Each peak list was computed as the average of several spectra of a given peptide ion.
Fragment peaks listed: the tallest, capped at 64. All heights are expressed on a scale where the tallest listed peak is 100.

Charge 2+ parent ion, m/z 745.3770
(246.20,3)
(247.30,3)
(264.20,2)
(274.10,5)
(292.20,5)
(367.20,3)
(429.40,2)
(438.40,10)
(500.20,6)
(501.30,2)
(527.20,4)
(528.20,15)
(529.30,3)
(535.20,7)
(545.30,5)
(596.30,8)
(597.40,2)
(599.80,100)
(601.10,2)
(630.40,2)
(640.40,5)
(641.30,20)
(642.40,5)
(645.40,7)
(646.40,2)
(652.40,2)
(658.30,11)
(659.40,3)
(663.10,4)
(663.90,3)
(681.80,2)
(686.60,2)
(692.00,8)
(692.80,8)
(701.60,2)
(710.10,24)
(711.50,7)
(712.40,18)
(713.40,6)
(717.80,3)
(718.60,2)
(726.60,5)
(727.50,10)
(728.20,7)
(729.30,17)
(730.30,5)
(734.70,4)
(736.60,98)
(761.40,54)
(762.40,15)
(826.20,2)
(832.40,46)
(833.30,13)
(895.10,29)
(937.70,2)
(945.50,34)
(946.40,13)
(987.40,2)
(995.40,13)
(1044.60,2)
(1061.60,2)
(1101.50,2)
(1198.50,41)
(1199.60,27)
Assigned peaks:
535.20 → y4+
761.40 → y6+ +PE
832.40 → y7+ +A
945.50 → y8+ +L
1044.60 → y9+ +V
1101.50 → y10+ +G
1198.50 → y11+ +P
599.80 → y11++
292.20 → b2+ +QY
545.30 → b5+ +PGV
658.30 → b6+ +L
729.30 → b7+ +A
527.20 → b5-H2O+
528.20 → b5-NH3+
640.40 → b6-H2O+
641.30 → b6-NH3+
711.50 → b7-H2O+
712.40 → b7-NH3+
264.20 → a2+
736.60 → p-H2O++
529.30 → b5-NH3+ iso1
642.40 → b6-NH3+ iso1
659.40 → b6+ iso1
713.40 → b7-NH3+ iso1
730.30 → b7+ iso1
762.40 → y6+ iso1
833.30 → y7+ iso1
946.40 → y8+ iso1
Rank 1: QYPGVLAPETC(cam)VR (firm, 99%)
Modifications: carbamidomethylation on C11; Cleavages seen: 7 of 12; Protein match: Peroxisomal bifunctional enzyme (Ehhadh, P07896); Residues: 222-234

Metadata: Sample organism: Rattus norvegicus. How were the ions fragmented? By CID. MS2 resolution: low (0.5 m/z tolerance).